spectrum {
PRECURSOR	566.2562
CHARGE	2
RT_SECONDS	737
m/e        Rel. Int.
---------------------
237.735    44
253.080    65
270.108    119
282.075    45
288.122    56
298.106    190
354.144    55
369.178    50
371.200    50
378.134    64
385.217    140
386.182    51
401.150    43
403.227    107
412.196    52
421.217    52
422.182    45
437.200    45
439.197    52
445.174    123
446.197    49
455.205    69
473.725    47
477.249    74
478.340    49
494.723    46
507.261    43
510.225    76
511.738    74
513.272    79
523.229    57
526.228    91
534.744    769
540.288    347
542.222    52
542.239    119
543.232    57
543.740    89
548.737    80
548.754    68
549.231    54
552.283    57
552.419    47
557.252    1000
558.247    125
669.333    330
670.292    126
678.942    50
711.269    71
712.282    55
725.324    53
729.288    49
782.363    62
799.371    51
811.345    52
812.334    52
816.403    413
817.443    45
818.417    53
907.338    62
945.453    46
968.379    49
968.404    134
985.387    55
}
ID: E(cam)EFEHQQK
Match probability: 40%
Not ruled out: (cam)-EEFEHQQK - 35%; EE(cam)FEHQQK - 15%
Positional isomers that this scan does not fully resolve.
Protein's organism: Homo sapiens
Neutral mass: 1130.498 Da
Fragment annotation under the best match: 403.227 = y(3) | 540.288 = y(4) | 669.333 = y(5) | 816.403 = y(6) | 945.453 = y(7) | 729.288 = b(5) | 985.387 = b(7) | 385.217 = y(3)-H2O | 799.371 = y(6)-NH3 | 298.106 = b(2)-H2O | 445.174 = b(3)-H2O | 711.269 = b(5)-H2O | 968.379 = b(7)-NH3 | 288.122 = a(2) | 557.252 = parent-H2O^2+ | 523.229 = int EHQQ | 542.239 = int FEHQ

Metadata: The sample is from Homo sapiens. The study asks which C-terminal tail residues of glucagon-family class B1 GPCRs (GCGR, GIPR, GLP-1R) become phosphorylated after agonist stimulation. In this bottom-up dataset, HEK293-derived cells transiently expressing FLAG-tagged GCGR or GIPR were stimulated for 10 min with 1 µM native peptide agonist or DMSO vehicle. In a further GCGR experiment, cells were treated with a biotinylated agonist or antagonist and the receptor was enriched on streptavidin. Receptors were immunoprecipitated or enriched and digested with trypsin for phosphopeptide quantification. Sample conditions: strain: FreeStyle 293-F; material: cells; treatment: GIP (1-42); dose: 1 µM; time: 10 min. Proteins were subjected to digestion with trypsin.